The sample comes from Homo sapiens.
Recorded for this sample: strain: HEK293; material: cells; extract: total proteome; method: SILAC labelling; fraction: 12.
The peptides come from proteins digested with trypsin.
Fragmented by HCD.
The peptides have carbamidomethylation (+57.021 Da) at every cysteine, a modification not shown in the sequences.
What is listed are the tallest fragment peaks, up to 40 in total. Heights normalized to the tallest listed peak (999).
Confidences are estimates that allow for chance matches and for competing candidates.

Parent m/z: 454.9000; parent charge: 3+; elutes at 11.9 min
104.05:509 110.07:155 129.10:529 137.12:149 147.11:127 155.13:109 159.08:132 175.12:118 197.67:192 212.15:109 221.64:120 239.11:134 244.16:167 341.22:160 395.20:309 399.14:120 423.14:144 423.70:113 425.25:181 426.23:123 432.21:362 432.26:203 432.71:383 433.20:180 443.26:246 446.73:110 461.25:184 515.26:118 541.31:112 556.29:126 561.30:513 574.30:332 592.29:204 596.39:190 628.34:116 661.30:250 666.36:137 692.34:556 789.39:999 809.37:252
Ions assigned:
147.11  y1 +K
432.26  y3 +ER
561.30  y4 +E
692.34  y5 +M
789.39  y6 +P
395.20  y6(2+)
443.26  b4
574.30  b5 +M
129.10  y1-H2O
425.25  b4-H2O
426.23  b4-NH3
556.29  b5-H2O
104.05  M immonium
ID: KLNSMPMEERK
Confidence in the match: 99%
Modifications: none
Chemical formula: C56H99N17O18S2
Precursor mass error: -1.0 ppm
Share of listed intensity explained: 51%
Bond coverage: 6 of 10
Observed mass: 1361.678 Da
Order not fixed by the main ion series: K1-S4, E9-R10